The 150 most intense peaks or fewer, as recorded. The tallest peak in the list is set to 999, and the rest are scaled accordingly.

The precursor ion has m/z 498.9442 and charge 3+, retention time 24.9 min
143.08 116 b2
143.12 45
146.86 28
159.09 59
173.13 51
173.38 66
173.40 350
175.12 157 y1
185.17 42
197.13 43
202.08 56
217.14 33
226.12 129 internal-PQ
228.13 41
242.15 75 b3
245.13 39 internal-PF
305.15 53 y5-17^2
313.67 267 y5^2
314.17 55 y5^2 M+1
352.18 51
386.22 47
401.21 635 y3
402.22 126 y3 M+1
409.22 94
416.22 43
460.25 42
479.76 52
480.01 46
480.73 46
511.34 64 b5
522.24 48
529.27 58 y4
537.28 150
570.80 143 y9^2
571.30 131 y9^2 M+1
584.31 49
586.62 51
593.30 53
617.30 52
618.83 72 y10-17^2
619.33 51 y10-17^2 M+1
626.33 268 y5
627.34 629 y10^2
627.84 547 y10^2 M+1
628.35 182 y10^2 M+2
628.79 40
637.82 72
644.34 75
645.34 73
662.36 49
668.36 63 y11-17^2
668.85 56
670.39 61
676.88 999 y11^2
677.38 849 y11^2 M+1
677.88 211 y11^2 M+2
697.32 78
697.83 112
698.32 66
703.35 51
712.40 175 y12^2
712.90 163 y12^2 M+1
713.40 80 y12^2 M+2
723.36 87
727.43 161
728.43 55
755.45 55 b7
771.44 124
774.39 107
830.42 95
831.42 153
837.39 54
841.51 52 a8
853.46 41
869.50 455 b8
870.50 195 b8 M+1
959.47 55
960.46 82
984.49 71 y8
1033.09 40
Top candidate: AAVLRPFNPQPER
Confidence: 0.99
Formula: C67H107N21O18; Calculated mass: 1493.8103 Da; Error: +0.3 ppm; Intensity explained: 68%; Bond coverage: 10 of 12; Taxon: Ferrimicrobium acidiphilum; Measured neutral mass: 1493.811 Da
Likely co-fragmented peptide: TGRPYQAWQAYR, 3+, precursor 499.58. Ions: 409.22: y3, 537.28: y4, 703.35: b6, 723.36: y5, 774.39: b7

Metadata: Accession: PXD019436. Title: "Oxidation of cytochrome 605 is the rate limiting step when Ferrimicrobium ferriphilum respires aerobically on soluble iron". The material is from Ferrimicrobium acidiphilum DSM 19497. Sample details: run type: fraction series; strain: DSM 19497; material: cells; fraction: basic reverse phase fraction 10. Protease for the digest: trypsin. The peptide ions were fragmented by HCD; the mass spectrometer was Orbitrap Fusion.